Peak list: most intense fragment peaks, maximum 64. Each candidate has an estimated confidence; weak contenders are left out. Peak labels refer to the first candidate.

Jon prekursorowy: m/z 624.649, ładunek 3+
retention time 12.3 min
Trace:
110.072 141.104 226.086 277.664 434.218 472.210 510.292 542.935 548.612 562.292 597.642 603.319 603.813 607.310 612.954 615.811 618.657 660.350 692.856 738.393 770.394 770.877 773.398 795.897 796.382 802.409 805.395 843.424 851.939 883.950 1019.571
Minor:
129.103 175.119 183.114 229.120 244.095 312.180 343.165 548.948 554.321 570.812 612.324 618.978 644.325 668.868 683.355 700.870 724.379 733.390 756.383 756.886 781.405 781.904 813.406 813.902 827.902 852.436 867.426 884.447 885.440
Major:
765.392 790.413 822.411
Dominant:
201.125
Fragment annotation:
ion	m/z
y1 +R	175.119
y2 +H	312.180
y4 +NK	554.321
y4++	277.664
y5 +E	683.355
y6 +W(+15.99)	885.440
y8++ +RV	570.812
y9++ +M(+15.99)	644.325
y10++ +L	700.870
y11++ +E	765.392
y12++ +N	822.411
y12+++	548.612
b2 +DL	229.120
b3 +N	343.165
b4 +E	472.210
y6-H2O	867.426
y6-H2O++	434.218
y8-NH3++	562.292
y9-CH4SO++	612.324
y10-CH4SO++	668.868
y11-CH4SO++	733.390
y11-H2O++	756.383
y11-NH3++	756.886
y12-CH4SO++	790.413
y12-H2O++	813.406
y12-NH3++	813.902
a2	201.125
precursor-CH4SO+++	603.319
precursor-H2O+++	618.657
precursor-NH3+++	618.978
NE-H2O internal	226.086
NE internal	244.095
Imm-H	110.072
y12+++ M+1	548.948
Best hit: DLNELM(+15.99)RVW(+15.99)ENKHR, 0.90
Calculated mass: 1870.9108 Da
Intensity explained: 79%
Protein: Adenylyl-sulfate reductase (DEACI_0465, A0A8S0XAH9)
Position in protein: 551-564
Precursor neutral mass: 1870.925 Da

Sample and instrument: The sample was obtained from Acididesulfobacillus acetoxydans. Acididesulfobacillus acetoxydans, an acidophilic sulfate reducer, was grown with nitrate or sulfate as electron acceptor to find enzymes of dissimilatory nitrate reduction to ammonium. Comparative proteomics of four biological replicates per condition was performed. Conditions of this sample: strain: DSM 29876; material: cells; medium: anoxic basal medium with glycerol and yeast extract; time: mid-exponential phase; treatment: sulfate as electron acceptor (20 mM sulfate). The protease here was trypsin. Acquired on Orbitrap Exploris 480 with HCD.